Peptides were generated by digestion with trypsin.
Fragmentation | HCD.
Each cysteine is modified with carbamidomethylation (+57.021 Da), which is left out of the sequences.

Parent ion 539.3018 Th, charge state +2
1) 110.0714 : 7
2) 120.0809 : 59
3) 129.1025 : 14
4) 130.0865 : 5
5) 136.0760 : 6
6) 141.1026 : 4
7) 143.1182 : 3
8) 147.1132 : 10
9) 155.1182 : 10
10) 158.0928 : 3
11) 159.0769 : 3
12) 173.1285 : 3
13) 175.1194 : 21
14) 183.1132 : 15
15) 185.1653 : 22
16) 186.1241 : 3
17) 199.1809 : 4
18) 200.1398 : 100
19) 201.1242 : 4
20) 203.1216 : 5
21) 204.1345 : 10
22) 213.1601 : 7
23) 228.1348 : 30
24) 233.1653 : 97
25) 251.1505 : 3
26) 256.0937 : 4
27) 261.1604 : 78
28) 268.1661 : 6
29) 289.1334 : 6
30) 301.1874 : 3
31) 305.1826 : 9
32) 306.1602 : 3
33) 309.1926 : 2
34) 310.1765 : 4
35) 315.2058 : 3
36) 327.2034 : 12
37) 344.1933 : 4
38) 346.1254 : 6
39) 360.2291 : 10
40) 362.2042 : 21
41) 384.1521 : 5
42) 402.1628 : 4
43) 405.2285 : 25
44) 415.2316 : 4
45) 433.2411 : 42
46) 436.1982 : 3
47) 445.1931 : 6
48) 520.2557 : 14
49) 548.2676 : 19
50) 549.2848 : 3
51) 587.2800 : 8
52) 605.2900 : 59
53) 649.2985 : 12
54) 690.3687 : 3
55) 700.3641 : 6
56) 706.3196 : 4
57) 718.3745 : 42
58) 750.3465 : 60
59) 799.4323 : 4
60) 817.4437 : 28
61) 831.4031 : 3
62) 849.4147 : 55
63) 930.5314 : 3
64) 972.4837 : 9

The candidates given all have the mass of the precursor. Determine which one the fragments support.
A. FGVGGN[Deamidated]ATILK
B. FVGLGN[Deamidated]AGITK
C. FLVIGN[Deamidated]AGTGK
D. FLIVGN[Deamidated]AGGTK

FLVIGN[Deamidated]AGTGK, option C.

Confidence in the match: near certain, 99%
Interpreted peaks: 147.1132 -> y1 +K, 204.1345 -> y2 +G, 305.1826 -> y3 +T, 362.2042 -> y4 +G, 433.2411 -> y5 +A, 548.2676 -> y6 +N[Deamidated], 605.2900 -> y7 +G, 718.3745 -> y8 +I, 817.4437 -> y9 +V, 930.5314 -> y10 +L, 261.1604 -> b2 +FL, 360.2291 -> b3 +V, 129.1025 -> y1-18, 130.0865 -> y1-17, 186.1241 -> y2-18, 344.1933 -> y4-18, 415.2316 -> y5-18, 587.2800 -> y7-18, 700.3641 -> y8-18, 799.4323 -> y9-18, 233.1653 -> a2, 159.0769 -> GT internal, 185.1653 -> LV-28 internal, 213.1601 -> LV internal, 120.0809 -> immonium F